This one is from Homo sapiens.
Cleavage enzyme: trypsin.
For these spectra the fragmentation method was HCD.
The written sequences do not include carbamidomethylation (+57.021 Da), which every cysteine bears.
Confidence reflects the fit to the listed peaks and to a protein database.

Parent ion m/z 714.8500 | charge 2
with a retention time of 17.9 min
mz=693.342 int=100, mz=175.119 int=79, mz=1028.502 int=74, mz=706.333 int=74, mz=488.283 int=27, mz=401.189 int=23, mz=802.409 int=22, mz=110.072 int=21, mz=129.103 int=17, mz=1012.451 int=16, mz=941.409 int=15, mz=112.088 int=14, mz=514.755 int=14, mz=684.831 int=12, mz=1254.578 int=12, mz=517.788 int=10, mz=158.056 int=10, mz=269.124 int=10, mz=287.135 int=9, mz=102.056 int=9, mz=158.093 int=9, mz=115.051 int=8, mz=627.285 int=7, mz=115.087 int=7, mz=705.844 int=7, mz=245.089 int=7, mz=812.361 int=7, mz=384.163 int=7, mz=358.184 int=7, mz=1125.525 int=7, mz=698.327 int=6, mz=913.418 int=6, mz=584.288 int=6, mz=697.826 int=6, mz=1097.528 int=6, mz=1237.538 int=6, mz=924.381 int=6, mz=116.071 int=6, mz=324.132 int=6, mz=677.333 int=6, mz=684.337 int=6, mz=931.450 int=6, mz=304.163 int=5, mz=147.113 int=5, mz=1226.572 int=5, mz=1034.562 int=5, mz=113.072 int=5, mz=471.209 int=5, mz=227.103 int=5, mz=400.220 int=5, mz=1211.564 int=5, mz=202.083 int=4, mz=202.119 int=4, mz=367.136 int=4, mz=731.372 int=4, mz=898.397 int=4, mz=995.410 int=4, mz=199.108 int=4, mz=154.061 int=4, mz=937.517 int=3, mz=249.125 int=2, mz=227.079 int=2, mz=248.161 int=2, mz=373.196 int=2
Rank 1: [+43.0058]-NSRPEANEALER
Confidence: 90%
Formula: C56H93N21O23 | Bonds covered: 11 of 11 | From protein: Chloride intracellular channel protein 4 (CLIC4, Q9Y696) | Position in protein: 131-142 | Taxon: Homo sapiens
Marked peaks: 175.119 y1 | 1028.502 y9 | 706.333 parent-NH3++ | 488.283 y4 | 401.189 b3 | 802.409 y7 | 1012.451 b9 | 941.409 b8 | 112.088 immonium R-NH3 | 514.755 y9++ | 1254.578 b11 | 158.056 b1 | 287.135 y2-NH3 | 102.056 immonium E | 158.093 y1-NH3 | 627.285 b5 | 705.844 parent-H2O++ | 245.089 b2 | 812.361 b7 | 384.163 b3-NH3 | 1125.525 b10 | 698.327 b6 | 913.418 a8 | 584.288 y10-NH3++ | 1097.528 a10 | 1237.538 b11-NH3 | 924.381 b8-NH3 | 931.450 y8 | 304.163 y2 | 1226.572 a11 | 471.209 b8++ | 227.103 int(PE) | 400.220 y3-NH3 | 731.372 y6 | 995.410 b9-NH3 | 199.108 int(PE-CO) | 227.079 b2-H2O | 373.196 a3